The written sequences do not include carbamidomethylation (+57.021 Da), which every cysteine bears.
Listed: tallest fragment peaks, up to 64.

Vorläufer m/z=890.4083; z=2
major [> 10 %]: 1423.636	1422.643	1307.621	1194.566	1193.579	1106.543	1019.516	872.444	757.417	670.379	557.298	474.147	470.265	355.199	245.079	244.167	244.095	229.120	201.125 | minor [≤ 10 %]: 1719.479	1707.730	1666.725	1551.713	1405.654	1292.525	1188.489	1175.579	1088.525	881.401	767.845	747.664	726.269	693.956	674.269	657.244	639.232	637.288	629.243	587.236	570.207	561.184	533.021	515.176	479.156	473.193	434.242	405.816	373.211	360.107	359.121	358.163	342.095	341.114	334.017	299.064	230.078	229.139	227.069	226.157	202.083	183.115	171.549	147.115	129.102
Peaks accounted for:
y(1)-H2O 129.102
y(1) 147.115
a(2) 201.125
internal-NS 202.083
y(2)-H2O 226.157
b(2) 229.120
internal-DN 230.078
y(2) 244.167
internal-DQ(deam) 245.079
y(3)-H2O 355.199
b(3) 358.163
internal-Q(deam)DN 359.121
internal-DQ(deam)D 360.107
y(3) 373.211
y(4) 470.265
b(4) 473.193
internal-DQ(deam)DN 474.147
y(5) 557.298
b(5)-NH3 570.207
b(5) 587.236
b(6)-NH3 657.244
y(6) 670.379
b(6) 674.269
y(7) 757.417
y(14)-NH3²⁺ 767.845
y(8) 872.444
prec-H2O²⁺ 881.401
y(9) 1019.516
y(10)-H2O 1088.525
y(10) 1106.543
y(11)-H2O 1175.579
y(11) 1193.579
b(12)-H2O 1292.525
y(12) 1307.621
y(13) 1422.643
y(13) iso1 1423.636
y(15) 1666.725
Candidate sequences:
1) IDQ(deam)DNSSFDSLSPEPK (prob. 0.99)
Mods: deamidation on Q3 | Theoretical neutral mass: 1778.7847 Da | Share of listed intensity explained: 85% | Bond coverage: 15 of 15 | Protein match: Angiopoietin-related protein 3 (ANGPTL3, Q9Y5C1) | Residues: 19-34 | Organism: Homo sapiens | Observed mass: 1778.802 Da

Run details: organism=Homo sapiens. The proteins underwent trypsin digestion. Ions fragmented via HCD.